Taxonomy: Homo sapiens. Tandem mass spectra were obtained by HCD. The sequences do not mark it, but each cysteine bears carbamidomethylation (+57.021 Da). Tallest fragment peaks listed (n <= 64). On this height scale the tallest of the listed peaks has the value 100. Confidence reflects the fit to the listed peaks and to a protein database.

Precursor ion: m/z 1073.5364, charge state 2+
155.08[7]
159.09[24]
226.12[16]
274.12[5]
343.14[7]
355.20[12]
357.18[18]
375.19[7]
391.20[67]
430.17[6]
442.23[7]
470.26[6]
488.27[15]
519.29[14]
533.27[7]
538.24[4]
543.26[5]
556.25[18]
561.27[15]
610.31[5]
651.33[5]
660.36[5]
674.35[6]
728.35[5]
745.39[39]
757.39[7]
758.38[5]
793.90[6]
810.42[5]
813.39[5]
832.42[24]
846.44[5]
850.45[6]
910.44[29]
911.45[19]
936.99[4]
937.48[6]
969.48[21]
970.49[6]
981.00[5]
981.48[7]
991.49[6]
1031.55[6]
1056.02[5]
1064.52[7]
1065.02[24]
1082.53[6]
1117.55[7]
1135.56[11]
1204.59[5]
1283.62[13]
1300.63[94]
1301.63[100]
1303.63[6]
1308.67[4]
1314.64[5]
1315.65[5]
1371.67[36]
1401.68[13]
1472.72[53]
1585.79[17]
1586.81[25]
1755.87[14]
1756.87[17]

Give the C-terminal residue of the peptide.
Phenylalanine, written F.

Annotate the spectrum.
[(391.20, "y4"), (519.29, "y5"), (745.39, "y7"), (832.42, "y8"), (969.48, "y9"), (1300.63, "y12"), (1371.67, "y13"), (1472.72, "y14"), (1585.79, "y15"), (936.99, "y18²⁺"), (274.12, "b2"), (561.27, "b5"), (674.35, "b6"), (846.44, "b8"), (1314.64, "b12"), (1401.68, "b13"), (1755.87, "b16"), (1283.62, "y12-NH3"), (343.14, "b3-H2O"), (430.17, "b4-H2O"), (543.26, "b5-H2O"), (757.39, "b7-H2O"), (533.27, "a5"), (1064.52, "p-H2O²⁺"), (1065.02, "p-NH3²⁺"), (155.08, "internal-PG"), (226.12, "internal-PGA"), (355.20, "internal-PEK"), (357.18, "internal-TAPS"), (375.19, "internal-SSSL"), (442.23, "internal-SPEK"), (556.25, "internal-PSFHS"), (159.09, "imm W"), (1301.63, "y12 M+1"), (1315.65, "b12 M+1"), (1586.81, "y15 M+1"), (1756.87, "b16 M+1")]

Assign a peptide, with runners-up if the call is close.
WSSSLLTAPSFHSPEKPGAF, 0.99

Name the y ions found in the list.
y4, y5, y7, y8, y9, y12, y13, y14, y15 and y18.